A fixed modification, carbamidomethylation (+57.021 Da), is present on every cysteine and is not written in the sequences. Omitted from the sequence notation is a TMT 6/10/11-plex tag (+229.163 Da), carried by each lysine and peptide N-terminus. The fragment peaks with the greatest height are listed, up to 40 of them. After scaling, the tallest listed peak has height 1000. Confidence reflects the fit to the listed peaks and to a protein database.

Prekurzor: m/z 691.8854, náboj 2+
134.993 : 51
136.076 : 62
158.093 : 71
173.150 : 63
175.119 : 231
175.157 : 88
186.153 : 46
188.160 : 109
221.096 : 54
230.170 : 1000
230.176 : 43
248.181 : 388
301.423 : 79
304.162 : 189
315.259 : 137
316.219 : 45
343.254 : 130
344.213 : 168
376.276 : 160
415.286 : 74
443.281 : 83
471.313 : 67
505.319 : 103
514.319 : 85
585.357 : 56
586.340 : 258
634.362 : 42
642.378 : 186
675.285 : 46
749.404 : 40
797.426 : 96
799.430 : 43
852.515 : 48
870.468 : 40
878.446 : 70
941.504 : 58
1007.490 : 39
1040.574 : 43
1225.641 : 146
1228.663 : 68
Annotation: y1 at 376.276 | y2 at 505.319 | y3 at 634.362 | y4 at 797.426 | b1 at 343.254 | b2 at 471.313 | b3 at 586.340 | b4 at 749.404 | b5 at 878.446 | b6 at 1007.490 | a1 at 315.259 | Imm-Y at 136.076 | intact tag at 230.170
Ranking:
1. LQDYEQ(deam)K - near certain
Chemical formula: C56[13C]8H101N11[15N]2O20
Mass error: +4.9 ppm
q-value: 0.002
From protein: Ezrin (Ezr, P26040)
Observed mass: 1381.756 Da

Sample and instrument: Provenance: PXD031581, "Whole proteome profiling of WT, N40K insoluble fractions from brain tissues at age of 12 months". The analysed material came from Mus musculus. The enzyme used for digestion was trypsin. Instrument: Q Exactive HF (fragmentation by HCD).